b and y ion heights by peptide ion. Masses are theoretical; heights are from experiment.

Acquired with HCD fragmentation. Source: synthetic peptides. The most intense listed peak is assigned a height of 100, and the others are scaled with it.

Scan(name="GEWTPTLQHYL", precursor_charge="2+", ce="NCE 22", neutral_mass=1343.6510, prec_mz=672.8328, Mz=[132.102, 187.071, 373.151, 432.224, 436.237, 474.198, 486.761, 560.283, 579.801, 774.414, 871.467, 972.515, 1158.594], ab=[3, 6, 21, 4, 7, 34, 5, 3, 22, 3, 100, 29, 4], ann=["y1", "b2", "b3", "y3", "y7++", "b4", "y8++", "y4", "y9++", "y6", "y7", "y8", "y9"])

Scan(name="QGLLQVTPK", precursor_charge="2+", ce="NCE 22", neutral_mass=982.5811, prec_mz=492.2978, Mz=[186.087, 244.166, 299.171, 343.216, 345.213, 399.758, 412.255, 444.282, 572.340, 685.424, 798.508, 855.530], ab=[7, 71, 29, 21, 64, 7, 14, 57, 100, 43, 14, 14], ann=["b2", "y2", "b3", "y6++", "y3", "y7++", "b4", "y4", "y5", "y6", "y7", "y8"])

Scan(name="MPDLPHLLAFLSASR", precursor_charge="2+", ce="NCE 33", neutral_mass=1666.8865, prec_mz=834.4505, Mz=[175.119, 229.101, 262.151, 333.188, 344.127, 420.220, 457.212, 533.304, 557.822, 606.348, 662.890, 680.373, 691.323, 720.404, 751.410, 768.930, 804.407, 864.494, 917.491, 977.578, 988.528, 1114.637, 1135.597, 1211.690, 1324.774, 1439.801, 1536.853], ab=[11, 11, 2, 4, 63, 10, 14, 8, 24, 32, 8, 18, 5, 6, 37, 15, 5, 61, 4, 48, 3, 28, 2, 100, 5, 7, 3], ann=["y1", "b2", "y2", "y3", "b3", "y4", "b4", "y5", "y10++", "y11++", "y12++", "y6", "b6", "y13++", "y7", "y14++", "b7", "y8", "b8", "y9", "b9", "y10", "b10", "y11", "y12", "y13", "y14"])

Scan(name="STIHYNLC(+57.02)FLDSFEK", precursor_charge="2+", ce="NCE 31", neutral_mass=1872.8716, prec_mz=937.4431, Mz=[147.113, 189.087, 276.155, 423.224, 439.230, 510.256, 602.293, 625.283, 716.336, 738.367, 786.861, 829.420, 843.403, 885.435, 893.927, 989.451, 1045.466, 1136.519, 1158.550, 1272.593, 1435.656], ab=[27, 8, 32, 19, 71, 77, 36, 37, 27, 23, 100, 36, 8, 24, 5, 25, 39, 21, 30, 69, 72], ann=["y1", "b2", "y2", "y3", "b4", "y4", "b5", "y5", "b6", "y6", "y12++", "b7", "y13++", "y7", "y14++", "b8", "y8", "b9", "y9", "y10", "y11"])

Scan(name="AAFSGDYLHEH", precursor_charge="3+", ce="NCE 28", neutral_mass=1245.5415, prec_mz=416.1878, Mz=[143.081, 156.077, 211.593, 268.135, 285.119, 290.150, 349.666, 407.180, 422.178, 435.691, 479.207, 535.262, 552.741, 588.259, 698.326, 813.353, 870.374, 957.406], ab=[45, 23, 3, 1, 17, 3, 16, 13, 50, 46, 100, 25, 25, 3, 28, 16, 47, 51], ann=["b2", "y1", "y3++", "y4++", "y2", "b3", "y5++", "y6++", "y3", "y7++", "y8++", "y4", "y9++", "y10++", "y5", "y6", "y7", "y8"])

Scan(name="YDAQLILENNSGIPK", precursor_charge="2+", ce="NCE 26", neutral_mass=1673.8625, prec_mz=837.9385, Mz=[147.113, 244.166, 279.098, 350.135, 357.250, 414.271, 478.193, 501.303, 591.277, 663.375, 698.893, 704.361, 729.389, 817.445, 858.432, 946.488, 971.516, 1060.531, 1084.600, 1174.574, 1197.684, 1261.606, 1318.627, 1325.742, 1431.711], ab=[3, 93, 18, 11, 3, 5, 27, 4, 42, 3, 2, 28, 22, 9, 47, 4, 100, 1, 62, 2, 29, 1, 3, 3, 9], ann=["y1", "y2", "b2", "b3", "y3", "y4", "b4", "y5", "b5", "y12++", "y13++", "b6", "y7", "b7", "y8", "b8", "y9", "b9", "y10", "b10", "y11", "b11", "b12", "y12", "b13"])

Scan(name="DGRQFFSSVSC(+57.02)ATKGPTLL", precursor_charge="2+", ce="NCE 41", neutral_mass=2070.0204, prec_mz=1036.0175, Mz=[132.102, 245.186, 329.157, 443.286, 457.215, 500.308, 604.284, 628.403, 751.352, 814.878, 838.384, 925.416, 978.504, 1024.485, 1111.517, 1271.547, 1443.632], ab=[15, 42, 100, 29, 39, 13, 40, 37, 53, 26, 41, 73, 16, 46, 42, 24, 15], ann=["y1", "y2", "b3", "y4", "b4", "y5", "b5", "y6", "b6", "b15++", "b7", "b8", "y18++", "b9", "b10", "b11", "b13"])

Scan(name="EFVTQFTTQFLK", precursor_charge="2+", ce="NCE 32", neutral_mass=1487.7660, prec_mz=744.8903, Mz=[147.113, 260.197, 277.118, 376.187, 407.265, 477.234, 535.324, 605.293, 636.372, 737.419, 884.488, 1012.546, 1113.594, 1212.662], ab=[19, 14, 100, 13, 26, 6, 13, 2, 25, 44, 76, 25, 64, 16], ann=["y1", "y2", "b2", "b3", "y3", "b4", "y4", "b5", "y5", "y6", "y7", "y8", "y9", "y10"])

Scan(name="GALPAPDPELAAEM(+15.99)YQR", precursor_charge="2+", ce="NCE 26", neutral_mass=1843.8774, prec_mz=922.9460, Mz=[175.119, 242.150, 339.203, 410.240, 466.241, 612.290, 613.276, 669.803, 718.330, 742.319, 753.848, 802.375, 813.356, 858.917, 884.393, 997.477, 1223.573, 1338.599, 1435.652, 1506.689, 1603.742], ab=[2, 8, 7, 11, 1, 20, 2, 1, 60, 3, 6, 100, 7, 12, 8, 3, 22, 2, 21, 3, 6], ann=["y1", "b3", "b4", "b5", "y3", "y10++", "y4", "y11++", "y12++", "y5", "y13++", "y14++", "y6", "y15++", "y7", "y8", "y10", "y11", "y12", "y13", "y14"])